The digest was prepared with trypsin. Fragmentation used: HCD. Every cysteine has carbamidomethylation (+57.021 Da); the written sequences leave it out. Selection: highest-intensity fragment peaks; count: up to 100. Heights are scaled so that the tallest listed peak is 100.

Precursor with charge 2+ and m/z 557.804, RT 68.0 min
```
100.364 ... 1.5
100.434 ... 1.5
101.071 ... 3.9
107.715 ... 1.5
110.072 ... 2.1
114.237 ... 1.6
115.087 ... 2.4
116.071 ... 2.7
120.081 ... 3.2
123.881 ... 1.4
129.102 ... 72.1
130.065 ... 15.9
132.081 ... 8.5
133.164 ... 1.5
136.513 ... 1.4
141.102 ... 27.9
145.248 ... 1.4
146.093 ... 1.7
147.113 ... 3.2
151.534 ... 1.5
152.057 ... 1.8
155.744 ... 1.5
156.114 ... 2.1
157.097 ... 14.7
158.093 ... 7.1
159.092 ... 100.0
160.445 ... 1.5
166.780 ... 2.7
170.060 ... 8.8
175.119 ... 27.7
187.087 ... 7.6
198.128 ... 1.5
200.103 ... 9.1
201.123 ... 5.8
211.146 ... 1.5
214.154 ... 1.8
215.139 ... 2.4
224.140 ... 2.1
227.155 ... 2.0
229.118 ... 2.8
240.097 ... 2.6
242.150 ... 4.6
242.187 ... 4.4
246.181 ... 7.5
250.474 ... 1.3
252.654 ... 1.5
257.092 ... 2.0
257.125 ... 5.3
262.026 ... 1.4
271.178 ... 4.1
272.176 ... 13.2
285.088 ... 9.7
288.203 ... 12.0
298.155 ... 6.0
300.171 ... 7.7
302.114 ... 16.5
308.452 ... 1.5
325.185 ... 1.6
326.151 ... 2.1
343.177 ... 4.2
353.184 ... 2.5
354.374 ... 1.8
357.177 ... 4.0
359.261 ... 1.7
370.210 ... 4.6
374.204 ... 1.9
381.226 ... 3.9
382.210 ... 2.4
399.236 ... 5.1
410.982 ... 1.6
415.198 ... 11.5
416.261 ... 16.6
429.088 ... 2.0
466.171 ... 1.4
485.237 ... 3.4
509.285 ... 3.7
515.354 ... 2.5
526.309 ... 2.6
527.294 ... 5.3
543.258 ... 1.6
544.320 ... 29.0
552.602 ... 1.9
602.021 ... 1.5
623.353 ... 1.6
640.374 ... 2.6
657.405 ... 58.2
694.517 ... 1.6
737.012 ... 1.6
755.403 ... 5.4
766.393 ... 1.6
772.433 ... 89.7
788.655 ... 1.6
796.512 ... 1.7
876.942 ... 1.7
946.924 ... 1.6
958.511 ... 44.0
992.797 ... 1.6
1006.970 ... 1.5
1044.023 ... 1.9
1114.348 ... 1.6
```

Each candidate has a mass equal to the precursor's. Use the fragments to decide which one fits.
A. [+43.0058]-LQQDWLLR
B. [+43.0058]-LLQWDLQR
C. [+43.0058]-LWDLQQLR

Option: C; peptide: [+43.0058]-LWDLQQLR.

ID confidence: secure
Annotated peaks: 101.071 Q immonium, 129.102 a(1)+, 157.097 b(1)+, 158.093 y(1)-NH3+, 159.092 W immonium, 175.119 y(1)+, 201.123 internal-DL-CO, 214.154 internal-LQ-CO, 229.118 internal-DL, 242.150 internal-LQ, 257.125 internal-QQ, 271.178 y(2)-NH3+, 288.203 y(2)+, 302.114 internal-WD, 343.177 b(2)+, 357.177 internal-DLQ, 370.210 internal-LQQ, 399.236 y(3)-NH3+, 415.198 internal-WDL, 416.261 y(3)+, 485.237 internal-DLQQ, 526.309 y(4)-H2O+, 527.294 y(4)-NH3+, 543.258 internal-WDLQ, 544.320 y(4)+, 640.374 y(5)-NH3+, 657.405 y(5)+, 755.403 y(6)-NH3+, 772.433 y(6)+, 958.511 y(7)+